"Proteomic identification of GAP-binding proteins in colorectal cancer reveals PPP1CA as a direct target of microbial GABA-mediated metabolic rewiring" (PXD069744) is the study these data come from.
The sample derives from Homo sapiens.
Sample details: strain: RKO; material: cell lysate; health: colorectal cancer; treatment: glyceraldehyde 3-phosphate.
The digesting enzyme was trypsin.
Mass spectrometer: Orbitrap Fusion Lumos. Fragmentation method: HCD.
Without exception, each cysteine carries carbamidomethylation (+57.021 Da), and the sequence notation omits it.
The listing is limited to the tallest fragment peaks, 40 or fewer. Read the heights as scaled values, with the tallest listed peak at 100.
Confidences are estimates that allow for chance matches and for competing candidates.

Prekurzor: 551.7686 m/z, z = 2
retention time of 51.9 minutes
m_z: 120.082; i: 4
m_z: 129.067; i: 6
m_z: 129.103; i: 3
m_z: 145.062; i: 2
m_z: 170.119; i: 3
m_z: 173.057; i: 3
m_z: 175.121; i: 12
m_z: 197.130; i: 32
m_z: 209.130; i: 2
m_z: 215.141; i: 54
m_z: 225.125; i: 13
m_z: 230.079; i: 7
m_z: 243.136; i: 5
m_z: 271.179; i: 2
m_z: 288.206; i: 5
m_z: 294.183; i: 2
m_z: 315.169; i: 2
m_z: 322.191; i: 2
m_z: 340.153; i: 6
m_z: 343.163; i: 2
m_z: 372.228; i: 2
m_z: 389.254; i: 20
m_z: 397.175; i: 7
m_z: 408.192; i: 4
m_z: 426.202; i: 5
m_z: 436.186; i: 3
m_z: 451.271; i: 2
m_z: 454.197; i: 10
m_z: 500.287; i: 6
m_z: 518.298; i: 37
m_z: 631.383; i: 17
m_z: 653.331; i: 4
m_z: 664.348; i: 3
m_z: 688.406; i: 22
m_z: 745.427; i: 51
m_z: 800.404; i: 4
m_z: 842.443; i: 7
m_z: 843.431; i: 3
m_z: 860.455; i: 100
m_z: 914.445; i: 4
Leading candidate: TSNFSDYIR
Confidence: 90%
Formula: C48H71N13O17 | Theoretical neutral mass: 1101.5091 Da | Intensity explained: 8% | Backbone bonds with an ion: 6 of 8 | Observed mass: 1101.523 Da | Order taken from the database: T1-S2, S5-D6
What each peak is:
m_z: 120.082; i: 4; assignment: imm(F)
m_z: 129.067; i: 6; assignment: ?
m_z: 129.103; i: 3; assignment: ?
m_z: 145.062; i: 2; assignment: ?
m_z: 170.119; i: 3; assignment: ?
m_z: 173.057; i: 3; assignment: ?
m_z: 175.121; i: 12; assignment: y1
m_z: 197.130; i: 32; assignment: ?
m_z: 209.130; i: 2; assignment: ?
m_z: 215.141; i: 54; assignment: ?
m_z: 225.125; i: 13; assignment: ?
m_z: 230.079; i: 7; assignment: ?
m_z: 243.136; i: 5; assignment: ?
m_z: 271.179; i: 2; assignment: y2-17
m_z: 288.206; i: 5; assignment: y2
m_z: 294.183; i: 2; assignment: ?
m_z: 315.169; i: 2; assignment: ?
m_z: 322.191; i: 2; assignment: ?
m_z: 340.153; i: 6; assignment: ?
m_z: 343.163; i: 2; assignment: ?
m_z: 372.228; i: 2; assignment: ?
m_z: 389.254; i: 20; assignment: ?
m_z: 397.175; i: 7; assignment: ?
m_z: 408.192; i: 4; assignment: ?
m_z: 426.202; i: 5; assignment: ?
m_z: 436.186; i: 3; assignment: ?
m_z: 451.271; i: 2; assignment: y3
m_z: 454.197; i: 10; assignment: ?
m_z: 500.287; i: 6; assignment: ?
m_z: 518.298; i: 37; assignment: ?
m_z: 631.383; i: 17; assignment: ?
m_z: 653.331; i: 4; assignment: y5
m_z: 664.348; i: 3; assignment: ?
m_z: 688.406; i: 22; assignment: ?
m_z: 745.427; i: 51; assignment: ?
m_z: 800.404; i: 4; assignment: y6
m_z: 842.443; i: 7; assignment: ?
m_z: 843.431; i: 3; assignment: ?
m_z: 860.455; i: 100; assignment: ?
m_z: 914.445; i: 4; assignment: y7